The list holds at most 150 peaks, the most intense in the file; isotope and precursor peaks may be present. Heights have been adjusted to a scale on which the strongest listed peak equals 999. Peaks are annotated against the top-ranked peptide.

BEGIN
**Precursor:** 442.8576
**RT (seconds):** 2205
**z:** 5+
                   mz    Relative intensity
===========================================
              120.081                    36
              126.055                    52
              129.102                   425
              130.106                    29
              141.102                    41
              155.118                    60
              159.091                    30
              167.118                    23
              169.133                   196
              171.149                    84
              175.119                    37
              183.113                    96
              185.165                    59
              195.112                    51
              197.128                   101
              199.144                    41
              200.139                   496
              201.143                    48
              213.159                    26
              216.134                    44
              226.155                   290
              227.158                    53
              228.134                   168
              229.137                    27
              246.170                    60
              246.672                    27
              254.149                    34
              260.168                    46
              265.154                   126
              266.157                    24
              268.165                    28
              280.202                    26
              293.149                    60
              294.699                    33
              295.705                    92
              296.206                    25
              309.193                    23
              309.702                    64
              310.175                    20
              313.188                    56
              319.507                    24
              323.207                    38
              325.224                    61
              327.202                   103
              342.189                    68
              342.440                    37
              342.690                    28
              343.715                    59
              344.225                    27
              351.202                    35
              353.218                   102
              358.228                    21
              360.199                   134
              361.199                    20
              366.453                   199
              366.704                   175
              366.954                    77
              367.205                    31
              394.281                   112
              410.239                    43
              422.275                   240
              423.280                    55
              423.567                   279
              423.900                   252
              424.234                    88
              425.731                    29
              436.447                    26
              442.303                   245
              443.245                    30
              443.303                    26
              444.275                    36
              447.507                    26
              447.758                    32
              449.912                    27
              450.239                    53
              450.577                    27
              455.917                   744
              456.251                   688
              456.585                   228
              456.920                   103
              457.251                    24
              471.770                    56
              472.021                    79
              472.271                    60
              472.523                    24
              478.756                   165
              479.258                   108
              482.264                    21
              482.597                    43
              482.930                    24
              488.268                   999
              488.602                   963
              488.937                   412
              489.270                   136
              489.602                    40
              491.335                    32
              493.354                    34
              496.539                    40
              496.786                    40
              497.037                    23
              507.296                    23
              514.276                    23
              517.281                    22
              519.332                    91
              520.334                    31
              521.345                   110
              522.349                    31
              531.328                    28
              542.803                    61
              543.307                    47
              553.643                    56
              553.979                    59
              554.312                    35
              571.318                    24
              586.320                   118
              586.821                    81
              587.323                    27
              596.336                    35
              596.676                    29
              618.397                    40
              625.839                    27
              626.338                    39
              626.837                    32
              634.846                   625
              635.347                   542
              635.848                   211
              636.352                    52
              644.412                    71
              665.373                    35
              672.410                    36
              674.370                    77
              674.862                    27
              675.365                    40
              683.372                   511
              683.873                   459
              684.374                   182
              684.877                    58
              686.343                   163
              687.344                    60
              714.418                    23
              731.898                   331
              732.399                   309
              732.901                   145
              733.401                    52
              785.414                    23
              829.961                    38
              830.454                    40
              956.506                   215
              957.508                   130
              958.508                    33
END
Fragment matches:
* 175.119 = y1 +R
* 360.199 = y3 +AN
* 674.370 = y5 +WK
* 956.506 = y8 +PNA
* 478.756 = y8²⁺
* 319.507 = y8³⁺
* 542.803 = y9²⁺ +K
* 586.320 = y10²⁺ +S
* 634.846 = y11²⁺ +P
* 423.567 = y11³⁺
* 683.372 = y12²⁺ +P
* 455.917 = y12³⁺
* 731.898 = y13²⁺ +P
* 488.268 = y13³⁺
* 829.961 = y15²⁺ +PV
* 553.643 = y15³⁺
* 596.336 = y16³⁺ +K
* 228.134 = b2 +NL
* 327.202 = b3 +V
* 342.189 = y3-H2O
* 625.839 = y11-H2O²⁺
* 626.338 = y11-NH3²⁺
* 674.862 = y12-NH3²⁺
* 309.193 = b3-H2O
* 310.175 = b3-NH3
* 268.165 = b5-NH3²⁺
* 200.139 = a2
* 167.118 = internal-PP-CO
* 169.133 = internal-VP-CO
* 185.165 = internal-LV-CO
* 195.112 = internal-PP
* 197.128 = internal-VP
* 213.159 = internal-LV
* 216.134 = internal-SK
* 226.155 = internal-PK
* 313.188 = internal-PSK
* 323.207 = internal-PKP
* 325.224 = internal-VPK
* 410.239 = internal-PPSK
* 422.275 = internal-VPKP
* 507.296 = internal-PPPSK
* 519.332 = internal-PKPVP
* 159.091 = immonium W
* 201.143 = a2 13C
* 227.158 = internal-PK 13C
* 229.137 = b2 13C
* 361.199 = y3 13C
* 423.280 = internal-VPKP 13C
* 423.900 = y11³⁺ 13C
* 424.234 = y11³⁺ 13C2
* 456.251 = y12³⁺ 13C
* 456.585 = y12³⁺ 13C2
* 456.920 = y12³⁺ 13C3
* 479.258 = y8²⁺ 13C
* 488.602 = y13³⁺ 13C
* 488.937 = y13³⁺ 13C2
* 489.270 = y13³⁺ 13C3
* 520.334 = internal-PKPVP 13C
* 543.307 = y9²⁺ 13C
* 553.979 = y15³⁺ 13C
* 554.312 = y15³⁺ 13C2
* 586.821 = y10²⁺ 13C
* 587.323 = y10²⁺ 13C2
* 596.676 = y16³⁺ 13C
* 626.837 = y11-NH3²⁺ 13C
* 635.347 = y11²⁺ 13C
* 635.848 = y11²⁺ 13C2
* 636.352 = y11²⁺ 13C3
* 675.365 = y12-NH3²⁺ 13C
* 683.873 = y12²⁺ 13C
* 684.374 = y12²⁺ 13C2
* 684.877 = y12²⁺ 13C3
* 732.399 = y13²⁺ 13C
* 732.901 = y13²⁺ 13C2
* 733.401 = y13²⁺ 13C3
* 957.508 = y8 13C
* 958.508 = y8 13C2
Best candidate: NLVPKPVPPPSKPNAWKANR
Estimated confidence: 99%
Cleavages seen: 13 of 19
Protein match: Vasculin-like protein 1 (GPBP1L1, Q9HC44)
Location: 237-256
Organism: Homo sapiens
Neutral mass: 2209.252 Da

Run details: The sample material stems from Homo sapiens. Enzyme used for proteolysis: trypsin. Fragmentation was carried out by HCD.